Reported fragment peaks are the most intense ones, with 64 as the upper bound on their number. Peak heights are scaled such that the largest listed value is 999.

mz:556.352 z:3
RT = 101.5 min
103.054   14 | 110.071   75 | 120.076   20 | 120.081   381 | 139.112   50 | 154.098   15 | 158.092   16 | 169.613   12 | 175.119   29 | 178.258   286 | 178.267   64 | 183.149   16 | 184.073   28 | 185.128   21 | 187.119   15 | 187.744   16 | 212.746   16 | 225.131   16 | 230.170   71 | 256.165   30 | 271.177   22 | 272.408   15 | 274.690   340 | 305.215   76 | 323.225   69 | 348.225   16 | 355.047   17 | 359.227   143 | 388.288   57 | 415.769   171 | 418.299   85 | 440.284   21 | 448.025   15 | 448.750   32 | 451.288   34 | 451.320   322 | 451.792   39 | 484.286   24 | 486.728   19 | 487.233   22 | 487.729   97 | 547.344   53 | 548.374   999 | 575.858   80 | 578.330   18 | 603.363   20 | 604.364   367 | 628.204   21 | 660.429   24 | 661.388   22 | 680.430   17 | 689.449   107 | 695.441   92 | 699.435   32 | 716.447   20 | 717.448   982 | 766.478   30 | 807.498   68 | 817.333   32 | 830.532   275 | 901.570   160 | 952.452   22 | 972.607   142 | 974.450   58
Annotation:
ion	m/z
y1 +K[TMTpro]	451.320
y2 +P	548.374
y2^2	274.690
y3 +F	695.441
y3^2	348.225
y4 +A	766.478
b1 +[TMTpro]-I	418.299
b2 +E	547.344
b3 +G	604.364
b4 +L	717.448
b5 +L	830.532
b6 +A	901.570
b7 +A	972.607
b4-H2O	699.435
a4	689.449
LA internal	185.128
LAA internal	256.165
immonium F	120.081
whole tag	305.215
Plausible peptides:
1. [TMTpro]-IEGLLAAFPK[TMTpro]: 99%
Modified residues: a TMTpro tag on the N-terminus and a TMTpro tag on K10 | Matched intensity: 70% | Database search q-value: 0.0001 | Protein: Coatomer subunit delta (Arcn1, Q5XJY5) | Protein's organism: Mus musculus | Neutral mass: 1666.034 Da | Order not fixed by the main ion series: none

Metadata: The sample material stems from Mus musculus. Sample details: material: heart. Digested with trypsin. Mass spectrometer Orbitrap Fusion Lumos, fragmentation HCD.